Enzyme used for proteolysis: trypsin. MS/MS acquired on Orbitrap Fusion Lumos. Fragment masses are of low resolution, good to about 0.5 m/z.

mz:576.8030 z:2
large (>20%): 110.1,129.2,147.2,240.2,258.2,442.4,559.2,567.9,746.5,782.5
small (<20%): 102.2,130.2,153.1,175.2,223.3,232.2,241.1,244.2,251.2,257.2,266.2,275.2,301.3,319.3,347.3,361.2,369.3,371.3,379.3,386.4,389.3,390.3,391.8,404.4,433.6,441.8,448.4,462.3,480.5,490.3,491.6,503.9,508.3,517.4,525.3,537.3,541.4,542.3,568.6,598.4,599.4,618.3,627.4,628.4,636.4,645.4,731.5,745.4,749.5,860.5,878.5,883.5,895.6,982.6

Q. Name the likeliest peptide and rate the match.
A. EQLHQLEQK, secure

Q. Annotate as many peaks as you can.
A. 147.2 [y_1 +K]; 275.2 [y_2 +Q]; 404.4 [y_3 +E]; 517.4 [y_4 +L]; 645.4 [y_5 +Q]; 782.5 [y_6 +H]; 391.8 [y_6++]; 895.6 [y_7 +L]; 448.4 [y_7++]; 258.2 [b_2 +EQ]; 371.3 [b_3 +L]; 508.3 [b_4 +H]; 636.4 [b_5 +Q]; 749.5 [b_6 +L]; 878.5 [b_7 +E]; 257.2 [y_2-H2O]; 627.4 [y_5-H2O]; 628.4 [y_5-NH3]; 240.2 [b_2-H2O]; 490.3 [b_4-H2O]; 618.3 [b_5-H2O]; 731.5 [b_6-H2O]; 860.5 [b_7-H2O]; 102.2 [a_1]; 567.9 [precursor-H2O++]; 110.1 [imm H]

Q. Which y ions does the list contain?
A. y1, y2, y3, y4, y5, y6 and y7.

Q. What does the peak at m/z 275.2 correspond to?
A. The signal at m/z 275.2 corresponds to y_2, namely the last 2 residues (QK), charge 1+.